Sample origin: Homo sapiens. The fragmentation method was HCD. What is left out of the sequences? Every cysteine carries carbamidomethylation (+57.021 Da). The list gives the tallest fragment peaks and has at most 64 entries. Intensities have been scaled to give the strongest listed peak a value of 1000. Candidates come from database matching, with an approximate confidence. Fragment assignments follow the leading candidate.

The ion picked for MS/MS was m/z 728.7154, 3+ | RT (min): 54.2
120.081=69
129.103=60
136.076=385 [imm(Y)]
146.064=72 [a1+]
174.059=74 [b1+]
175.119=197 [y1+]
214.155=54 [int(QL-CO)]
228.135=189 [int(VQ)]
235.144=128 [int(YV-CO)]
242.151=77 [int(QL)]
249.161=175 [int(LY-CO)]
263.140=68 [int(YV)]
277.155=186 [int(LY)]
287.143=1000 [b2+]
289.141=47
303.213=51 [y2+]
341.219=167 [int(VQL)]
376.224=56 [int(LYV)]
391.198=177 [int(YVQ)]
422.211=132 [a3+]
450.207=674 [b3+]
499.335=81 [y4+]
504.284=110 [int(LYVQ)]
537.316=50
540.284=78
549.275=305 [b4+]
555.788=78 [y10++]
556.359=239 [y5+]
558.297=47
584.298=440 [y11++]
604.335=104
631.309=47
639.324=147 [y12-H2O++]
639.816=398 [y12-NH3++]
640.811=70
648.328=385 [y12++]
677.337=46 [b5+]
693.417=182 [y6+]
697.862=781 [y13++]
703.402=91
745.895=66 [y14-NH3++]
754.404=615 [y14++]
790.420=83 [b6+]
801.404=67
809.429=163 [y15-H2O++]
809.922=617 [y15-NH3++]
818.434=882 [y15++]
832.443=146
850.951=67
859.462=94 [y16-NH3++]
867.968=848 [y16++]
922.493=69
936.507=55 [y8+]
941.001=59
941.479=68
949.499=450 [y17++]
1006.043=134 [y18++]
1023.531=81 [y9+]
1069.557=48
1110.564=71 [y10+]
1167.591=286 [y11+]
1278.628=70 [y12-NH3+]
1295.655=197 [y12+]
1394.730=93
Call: [Acetyl]-MLYVQLVQGSSNEHGPVKR
P(correct): 0.99
Theoretical neutral mass: 2183.1157 Da; Error: +4.0 ppm; Matched intensity: 90%; Cleavages seen: 16 of 18; Order taken from the database: N12-E13, P16-V17